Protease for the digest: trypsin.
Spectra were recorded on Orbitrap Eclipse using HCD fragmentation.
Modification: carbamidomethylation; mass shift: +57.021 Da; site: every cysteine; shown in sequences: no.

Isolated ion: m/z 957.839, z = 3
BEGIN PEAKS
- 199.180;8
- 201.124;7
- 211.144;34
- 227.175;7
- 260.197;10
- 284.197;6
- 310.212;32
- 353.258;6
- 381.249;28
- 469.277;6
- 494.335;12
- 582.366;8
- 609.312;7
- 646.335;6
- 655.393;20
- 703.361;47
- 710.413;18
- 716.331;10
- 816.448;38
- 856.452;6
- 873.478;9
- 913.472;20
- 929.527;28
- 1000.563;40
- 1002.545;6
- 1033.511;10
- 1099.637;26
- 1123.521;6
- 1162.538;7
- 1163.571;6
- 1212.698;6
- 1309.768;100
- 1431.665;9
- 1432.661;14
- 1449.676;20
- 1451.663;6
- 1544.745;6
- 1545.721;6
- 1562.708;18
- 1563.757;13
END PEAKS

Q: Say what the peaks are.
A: y2 +LK = 260.20, y5 +EQE = 646.34, y6 +G = 703.36, y7 +I = 816.45, y8 +I = 929.53, y9 +A = 1000.56, y10 +V = 1099.64, y11 +L = 1212.70, y12 +P = 1309.77, y12 2+ = 655.39, b2 +LL = 227.18, b4 +NQ = 469.28, b5 +L = 582.37, b6 +Q = 710.41, b7 +Y = 873.48, b8 +C = 1033.51, b9 +E = 1162.54, b12 +ETG = 1449.68, b7-NH3 = 856.45, b12-H2O = 1431.67, b12-NH3 = 1432.66, b13-H2O = 1544.75, b13-NH3 = 1545.72, a2 = 199.18, internal-IP = 211.14, internal-LVA = 284.20, internal-PLV = 310.21, internal-GIPL = 381.25, internal-PLVAI = 494.34

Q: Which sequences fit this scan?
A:
  LLNQLQYCEETGIPLVAIIGEQELK [0.99]

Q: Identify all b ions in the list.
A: b2, b4, b5, b6, b7, b8, b9 and b12.

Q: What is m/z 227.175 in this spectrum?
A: mz=227.175; ion=b2; description=the first 2 residues (LL), charge 1+